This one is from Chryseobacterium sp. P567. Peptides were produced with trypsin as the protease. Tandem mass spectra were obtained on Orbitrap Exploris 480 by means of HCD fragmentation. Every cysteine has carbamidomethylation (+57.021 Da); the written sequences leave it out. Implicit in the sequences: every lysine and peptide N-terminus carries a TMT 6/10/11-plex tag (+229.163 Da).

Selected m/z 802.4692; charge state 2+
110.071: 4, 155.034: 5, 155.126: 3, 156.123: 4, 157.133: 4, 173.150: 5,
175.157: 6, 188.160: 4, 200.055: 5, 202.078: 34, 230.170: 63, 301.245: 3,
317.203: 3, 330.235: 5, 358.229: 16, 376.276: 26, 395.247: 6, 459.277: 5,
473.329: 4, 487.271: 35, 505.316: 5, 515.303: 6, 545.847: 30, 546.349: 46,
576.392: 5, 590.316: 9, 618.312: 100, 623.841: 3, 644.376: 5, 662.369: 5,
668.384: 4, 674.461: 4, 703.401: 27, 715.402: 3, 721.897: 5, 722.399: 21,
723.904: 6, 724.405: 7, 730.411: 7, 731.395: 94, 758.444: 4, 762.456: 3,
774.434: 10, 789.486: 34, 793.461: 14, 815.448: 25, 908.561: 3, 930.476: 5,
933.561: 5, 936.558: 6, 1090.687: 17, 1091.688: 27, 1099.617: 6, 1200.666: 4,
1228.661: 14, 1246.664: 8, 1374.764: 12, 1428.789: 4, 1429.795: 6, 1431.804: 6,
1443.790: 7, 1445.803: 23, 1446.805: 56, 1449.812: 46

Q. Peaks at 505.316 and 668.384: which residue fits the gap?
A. The residue matching the gap of 163.068 is tyrosine (Y), residue mass 163.063.

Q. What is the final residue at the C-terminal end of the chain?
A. Lysine [K].

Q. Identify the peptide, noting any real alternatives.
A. SKDFYEK, 99%

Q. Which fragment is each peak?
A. 376.276 (y1), 505.316 (y2), 668.384 (y3), 815.448 (y4), 930.476 (y5), 644.376 (y6²⁺), 317.203 (b1), 674.461 (b2), 789.486 (b3), 936.558 (b4), 1099.617 (b5), 1228.661 (b6), 908.561 (a4), 1200.666 (a6), 793.461 (precursor-H2O²⁺), 230.170 (tag ion)

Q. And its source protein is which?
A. VOC family protein (EG352_06370, A0AAD0YUK6, Chryseobacterium indologenes), residues 18 to 24; number of other genes with the same peptide: 4.

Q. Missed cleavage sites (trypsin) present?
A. The missed-cleavage count is 1, with no cut after K2.

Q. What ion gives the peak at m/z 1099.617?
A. m/z 1099.617 is due to b5, that is, the first 5 residues (SKDFY), charge 1+.

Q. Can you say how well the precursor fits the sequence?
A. The theoretical m/z is 802.4686, which gives an error of +0.8 ppm.